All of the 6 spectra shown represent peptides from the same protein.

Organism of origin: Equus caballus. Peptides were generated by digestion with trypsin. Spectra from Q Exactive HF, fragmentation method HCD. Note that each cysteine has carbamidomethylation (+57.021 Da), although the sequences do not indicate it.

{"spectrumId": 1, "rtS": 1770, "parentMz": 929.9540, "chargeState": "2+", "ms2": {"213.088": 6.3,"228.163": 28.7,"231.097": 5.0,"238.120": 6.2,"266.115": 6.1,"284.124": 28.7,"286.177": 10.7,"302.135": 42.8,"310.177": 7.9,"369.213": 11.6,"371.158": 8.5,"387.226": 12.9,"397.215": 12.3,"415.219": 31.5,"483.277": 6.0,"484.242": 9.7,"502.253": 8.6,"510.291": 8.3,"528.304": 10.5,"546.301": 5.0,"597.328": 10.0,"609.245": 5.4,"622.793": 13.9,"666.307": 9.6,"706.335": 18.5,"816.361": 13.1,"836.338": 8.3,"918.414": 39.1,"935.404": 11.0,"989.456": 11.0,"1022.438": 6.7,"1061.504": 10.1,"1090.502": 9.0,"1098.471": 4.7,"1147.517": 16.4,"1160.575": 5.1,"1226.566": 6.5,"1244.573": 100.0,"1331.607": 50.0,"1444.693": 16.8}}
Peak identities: 310.177 (y2 +YK), 546.301 (y4 +HV), 706.335 (y5 +C), 918.414 (y7 +PD), 989.456 (y8 +A), 1090.502 (y9 +T), 1147.517 (y10 +G), 1244.573 (y11 +P), 622.793 (y11^2), 1331.607 (y12 +S), 666.307 (y12^2), 1444.693 (y13 +L), 231.097 (b2 +ET), 302.135 (b3 +A), 415.219 (b4 +L), 528.304 (b5 +L), 1226.566 (y11-H2O), 213.088 (b2-H2O), 284.124 (b3-H2O), 510.291 (b5-H2O), 597.328 (b6-H2O), 387.226 (a4), 286.177 (internal-TAL), 609.245 (internal-PDCHV)
Assignment: ETALLSPGTAPDCHVYK 0.99

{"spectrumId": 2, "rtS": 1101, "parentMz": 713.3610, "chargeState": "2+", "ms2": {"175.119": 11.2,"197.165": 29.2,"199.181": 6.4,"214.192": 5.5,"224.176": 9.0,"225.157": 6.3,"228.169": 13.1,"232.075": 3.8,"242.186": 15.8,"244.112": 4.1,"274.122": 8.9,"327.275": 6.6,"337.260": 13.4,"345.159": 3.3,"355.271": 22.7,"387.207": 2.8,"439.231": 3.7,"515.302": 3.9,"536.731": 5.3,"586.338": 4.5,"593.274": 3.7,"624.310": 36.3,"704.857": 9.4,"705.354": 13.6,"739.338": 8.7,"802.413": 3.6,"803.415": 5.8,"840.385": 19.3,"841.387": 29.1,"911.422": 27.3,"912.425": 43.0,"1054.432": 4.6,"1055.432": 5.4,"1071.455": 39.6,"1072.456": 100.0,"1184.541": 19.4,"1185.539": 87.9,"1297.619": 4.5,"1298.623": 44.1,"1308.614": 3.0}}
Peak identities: 175.119 (y1 +R), 439.231 (y3 +TY), 624.310 (y5 +GQ), 739.338 (y6 +N[Deamidated]), 840.385 (y7 +T), 911.422 (y8 +A), 1071.455 (y9 +C), 1184.541 (y10 +I), 1297.619 (y11 +L), 242.186 (b2 +KL), 355.271 (b3 +I), 515.302 (b4 +C), 586.338 (b5 +A), 802.413 (b7 +TN[Deamidated]), 1054.432 (y9-NH3), 224.176 (b2-H2O), 225.157 (b2-NH3), 337.260 (b3-H2O), 214.192 (a2), 327.275 (a3), 232.075 (internal-CA), 274.122 (internal-IC), 345.159 (internal-ICA), 387.207 (internal-LIC), 1055.432 (y9-NH3+i)
Assignment: KLICATN[Deamidated]GQTYR 0.99

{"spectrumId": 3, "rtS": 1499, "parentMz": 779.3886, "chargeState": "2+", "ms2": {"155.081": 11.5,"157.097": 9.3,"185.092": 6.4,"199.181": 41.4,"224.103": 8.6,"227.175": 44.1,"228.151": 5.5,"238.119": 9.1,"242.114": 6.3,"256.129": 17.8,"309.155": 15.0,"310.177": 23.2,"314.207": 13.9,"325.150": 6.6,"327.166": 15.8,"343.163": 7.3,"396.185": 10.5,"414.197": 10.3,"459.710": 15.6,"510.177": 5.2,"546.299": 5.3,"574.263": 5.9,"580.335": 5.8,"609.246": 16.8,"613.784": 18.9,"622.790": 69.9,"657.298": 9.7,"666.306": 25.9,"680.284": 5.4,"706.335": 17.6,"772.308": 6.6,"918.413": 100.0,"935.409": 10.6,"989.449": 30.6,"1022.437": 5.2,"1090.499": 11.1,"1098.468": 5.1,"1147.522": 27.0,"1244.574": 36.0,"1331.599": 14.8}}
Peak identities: 310.177 (y2 +YK), 546.299 (y4 +HV), 706.335 (y5 +C), 918.413 (y7 +PD), 459.710 (y7^2), 989.449 (y8 +A), 1090.499 (y9 +T), 1147.522 (y10 +G), 574.263 (y10^2), 1244.574 (y11 +P), 622.790 (y11^2), 1331.599 (y12 +S), 666.306 (y12^2), 227.175 (b2 +LL), 314.207 (b3 +S), 613.784 (y11-H2O^2), 657.298 (y12-H2O^2), 199.181 (a2), 155.081 (internal-PG), 157.097 (internal-SP-CO), 185.092 (internal-SP), 224.103 (internal-SPG-H2O), 238.119 (internal-PGT-H2O), 242.114 (internal-SPG), 256.129 (internal-PGT), 327.166 (internal-PGTA), 343.163 (internal-SPGT), 510.177 (internal-PDCH), 609.246 (internal-PDCHV), 772.308 (internal-PDCHVY)
Assignment: LLSPGTAPDCHVYK 0.99

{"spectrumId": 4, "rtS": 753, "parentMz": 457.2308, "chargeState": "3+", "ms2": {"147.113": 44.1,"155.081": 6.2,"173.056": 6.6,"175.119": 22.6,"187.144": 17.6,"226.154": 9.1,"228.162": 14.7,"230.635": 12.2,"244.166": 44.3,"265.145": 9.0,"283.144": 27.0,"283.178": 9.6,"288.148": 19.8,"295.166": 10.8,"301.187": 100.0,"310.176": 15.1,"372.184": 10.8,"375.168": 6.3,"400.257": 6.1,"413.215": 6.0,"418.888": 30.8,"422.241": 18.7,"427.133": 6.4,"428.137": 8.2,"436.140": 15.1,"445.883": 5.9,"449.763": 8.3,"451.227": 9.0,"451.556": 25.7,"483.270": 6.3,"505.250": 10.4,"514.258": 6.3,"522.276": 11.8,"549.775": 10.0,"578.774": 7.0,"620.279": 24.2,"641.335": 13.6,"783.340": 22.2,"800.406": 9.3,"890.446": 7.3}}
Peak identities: 175.119 (y1 +R), 230.635 (y3^2 +RE), 288.148 (y4^2 +N[Deamidated]), 549.775 (y8^2), 418.888 (y9^3 +R), 522.276 (b4), 505.250 (b4-NH3), 451.227 (parent-H2O^3), 451.556 (parent-NH3^3)
Assignment: DRLHLCN[Deamidated]RER 0.98

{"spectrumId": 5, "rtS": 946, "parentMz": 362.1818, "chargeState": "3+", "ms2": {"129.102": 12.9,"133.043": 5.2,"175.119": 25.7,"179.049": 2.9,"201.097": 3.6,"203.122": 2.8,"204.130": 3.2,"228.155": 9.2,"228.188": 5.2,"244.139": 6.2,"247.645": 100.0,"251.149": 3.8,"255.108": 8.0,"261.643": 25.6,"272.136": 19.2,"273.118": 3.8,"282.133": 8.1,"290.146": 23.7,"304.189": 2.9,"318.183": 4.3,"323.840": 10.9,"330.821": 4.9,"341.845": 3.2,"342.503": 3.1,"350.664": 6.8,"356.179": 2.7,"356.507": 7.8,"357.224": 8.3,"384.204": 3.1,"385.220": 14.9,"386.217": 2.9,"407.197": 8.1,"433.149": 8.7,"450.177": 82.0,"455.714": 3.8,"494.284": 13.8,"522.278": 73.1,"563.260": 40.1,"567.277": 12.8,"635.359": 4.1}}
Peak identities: 175.119 (y1 +R), 290.146 (y2 +N[Deamidated]), 450.177 (y3 +C), 563.260 (y4 +L), 282.133 (y4^2), 350.664 (y5^2 +H), 323.840 (y7^3 +RL), 272.136 (b2 +DR), 385.220 (b3 +L), 522.278 (b4 +H), 261.643 (b4^2), 635.359 (b5 +L), 318.183 (b5^2), 455.714 (b7^2 +CN[Deamidated]), 273.118 (y2-NH3), 433.149 (y3-NH3), 255.108 (b2-NH3), 244.139 (a2), 357.224 (a3), 494.284 (a4), 356.179 (parent-H2O^3), 356.507 (parent-NH3^3), 251.149 (internal-LH), 133.043 (Imm-C(cam))
Assignment: DRLHLCN[Deamidated]R 0.99

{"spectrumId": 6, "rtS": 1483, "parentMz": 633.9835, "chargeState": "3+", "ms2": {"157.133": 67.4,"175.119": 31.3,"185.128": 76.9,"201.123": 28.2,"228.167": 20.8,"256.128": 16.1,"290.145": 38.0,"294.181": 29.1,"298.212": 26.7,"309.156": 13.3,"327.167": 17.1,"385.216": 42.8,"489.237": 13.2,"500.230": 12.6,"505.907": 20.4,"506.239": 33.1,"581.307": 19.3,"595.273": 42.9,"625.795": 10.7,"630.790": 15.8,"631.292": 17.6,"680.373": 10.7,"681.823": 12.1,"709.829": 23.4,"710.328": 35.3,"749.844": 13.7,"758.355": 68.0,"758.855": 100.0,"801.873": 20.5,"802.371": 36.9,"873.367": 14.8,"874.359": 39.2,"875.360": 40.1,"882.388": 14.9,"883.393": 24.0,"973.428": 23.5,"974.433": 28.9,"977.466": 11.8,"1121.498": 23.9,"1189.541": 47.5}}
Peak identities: 175.119 (y1 +R), 290.145 (y2 +D), 581.307 (y4 +YK), 680.373 (y5 +V), 977.466 (y7 +CH), 489.237 (y7^2), 1189.541 (y9 +PD), 595.273 (y9^2), 630.790 (y10^2 +A), 709.829 (y12^2 +GT), 758.355 (y13^2 +P), 801.873 (y14^2 +S), 185.128 (b2 +AL), 298.212 (b3 +L), 749.844 (y13-NH3^2), 157.133 (a2), 201.123 (internal-LS), 256.128 (internal-PGT), 327.167 (internal-PGTA), 631.292 (y10^2+i), 710.328 (y12^2+i), 758.855 (y13^2+i), 802.371 (y14^2+i)
Assignment: ALLSPGTAPDCHVYKDR 0.99

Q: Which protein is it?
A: Kazal-like domain-containing protein (LOC102149479, A0A9L0S0X5).

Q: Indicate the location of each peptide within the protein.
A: ETALLSPGTAPDCHVYK (23-39), ALLSPGTAPDCHVYKDR (25-41), LLSPGTAPDCHVYK (26-39), DRLHLCNR (40-47), DRLHLCNRER (40-49), KLICATNGQTYR (50-61).

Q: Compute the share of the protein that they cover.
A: The peptides include 39 of the 85 residues of the protein (46%).